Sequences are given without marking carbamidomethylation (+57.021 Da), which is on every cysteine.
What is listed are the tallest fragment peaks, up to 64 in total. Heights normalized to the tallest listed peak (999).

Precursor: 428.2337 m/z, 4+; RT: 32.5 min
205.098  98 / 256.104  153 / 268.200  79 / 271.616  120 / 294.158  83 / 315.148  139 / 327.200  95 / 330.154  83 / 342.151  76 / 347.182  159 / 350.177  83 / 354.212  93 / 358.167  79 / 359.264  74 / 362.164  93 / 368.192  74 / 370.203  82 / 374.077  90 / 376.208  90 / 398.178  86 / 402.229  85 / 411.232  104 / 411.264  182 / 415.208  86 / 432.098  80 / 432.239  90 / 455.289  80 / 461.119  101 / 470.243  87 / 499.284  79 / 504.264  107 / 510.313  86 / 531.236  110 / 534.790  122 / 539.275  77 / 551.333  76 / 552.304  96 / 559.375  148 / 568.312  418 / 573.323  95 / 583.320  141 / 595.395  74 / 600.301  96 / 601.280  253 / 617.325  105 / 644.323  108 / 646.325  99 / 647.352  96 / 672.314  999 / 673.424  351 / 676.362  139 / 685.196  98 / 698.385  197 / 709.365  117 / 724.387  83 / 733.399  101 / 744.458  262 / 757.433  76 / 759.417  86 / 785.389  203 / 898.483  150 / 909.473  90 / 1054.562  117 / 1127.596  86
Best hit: LMATMRPDLIQVHGK (0.60)
Marked peaks:
- 568.31: y5
- 647.35: y11^2
- 733.40: y13^2
- 573.32: y10-NH3^2
- 724.39: y13-H2O^2
- 676.36: b12-H2O^2

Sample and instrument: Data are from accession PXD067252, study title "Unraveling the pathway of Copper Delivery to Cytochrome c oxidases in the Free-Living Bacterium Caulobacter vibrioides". In terms of species, the sample is from Caulobacter vibrioides NA1000. Sample details: strain: NA1000; material: whole cells. Enzyme: trypsin. Mass spectrometer: timsTOF Pro.